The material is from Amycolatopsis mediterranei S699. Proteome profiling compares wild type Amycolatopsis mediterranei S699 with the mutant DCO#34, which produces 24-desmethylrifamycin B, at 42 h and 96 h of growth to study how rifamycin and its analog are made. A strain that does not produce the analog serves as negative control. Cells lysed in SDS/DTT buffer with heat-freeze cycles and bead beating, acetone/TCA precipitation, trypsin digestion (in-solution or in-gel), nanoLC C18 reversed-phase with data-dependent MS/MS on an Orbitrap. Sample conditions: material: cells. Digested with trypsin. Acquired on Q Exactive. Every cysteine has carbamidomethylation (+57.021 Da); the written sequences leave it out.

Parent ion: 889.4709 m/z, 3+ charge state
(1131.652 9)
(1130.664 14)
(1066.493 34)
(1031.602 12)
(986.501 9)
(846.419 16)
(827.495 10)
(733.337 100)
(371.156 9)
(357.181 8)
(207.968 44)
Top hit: VVVFRPVYAVGGQDLGYLPGSESEK
Estimated confidence: tentative
Competing matches: -
Precursor neutral mass: 2665.391 Da
Identified fragments: 733.337 [y7], 846.419 [y8], 1066.493 [y10], 1031.602 [b9], 1130.664 [b10], 371.156 [int. PGSE]